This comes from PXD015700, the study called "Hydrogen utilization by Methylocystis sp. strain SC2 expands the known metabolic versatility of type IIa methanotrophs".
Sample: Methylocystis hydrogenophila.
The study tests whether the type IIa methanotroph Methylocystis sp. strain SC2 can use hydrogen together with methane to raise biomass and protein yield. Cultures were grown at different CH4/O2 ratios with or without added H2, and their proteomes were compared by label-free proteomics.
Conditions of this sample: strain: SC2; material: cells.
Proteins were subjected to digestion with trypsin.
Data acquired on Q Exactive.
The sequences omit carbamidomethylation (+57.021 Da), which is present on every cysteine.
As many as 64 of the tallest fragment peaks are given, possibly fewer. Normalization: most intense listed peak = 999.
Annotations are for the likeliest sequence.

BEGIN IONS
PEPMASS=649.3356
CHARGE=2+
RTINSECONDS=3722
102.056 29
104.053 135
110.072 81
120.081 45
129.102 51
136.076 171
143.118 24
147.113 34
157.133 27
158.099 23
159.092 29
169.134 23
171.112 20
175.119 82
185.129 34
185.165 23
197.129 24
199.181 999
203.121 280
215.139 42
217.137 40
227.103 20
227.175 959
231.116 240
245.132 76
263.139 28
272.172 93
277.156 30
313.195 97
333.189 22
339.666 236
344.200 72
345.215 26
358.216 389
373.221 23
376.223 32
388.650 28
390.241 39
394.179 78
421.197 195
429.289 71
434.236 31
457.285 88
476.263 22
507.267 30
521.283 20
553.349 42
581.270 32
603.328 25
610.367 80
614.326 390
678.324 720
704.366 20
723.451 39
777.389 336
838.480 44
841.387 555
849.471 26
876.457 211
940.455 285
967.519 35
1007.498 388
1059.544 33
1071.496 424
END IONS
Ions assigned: 175.119 y1 +R, 333.189 y3 +TG, 434.236 y4 +T, 581.270 y5 +M[Oxidation], 678.324 y6 +P, 339.666 y6++, 841.387 y7 +Y, 421.197 y7++, 940.455 y8 +V, 1071.496 y9 +M, 227.175 b2 +LI, 358.216 b3 +M, 457.285 b4 +V, 614.326 y6-CH4SO, 777.389 y7-CH4SO, 876.457 y8-CH4SO, 1007.498 y9-CH4SO, 199.181 a2, 429.289 a4, 203.121 internal MV-CO, 217.137 internal IM-CO, 231.116 internal MV, 245.132 internal IM, 263.139 internal VY, 344.200 internal IMV, 394.179 internal MVY, 507.267 internal IMVY, 104.053 immonium M, 136.076 immonium Y
Top hit: LIMVYPM[Oxidation]TTGR (firm, 99%)
Mods: oxidation on M7; Calculated mass: 1296.6570 Da; Bond coverage: 8 of 10; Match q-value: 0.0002; Stretches of unproven order: T9-G10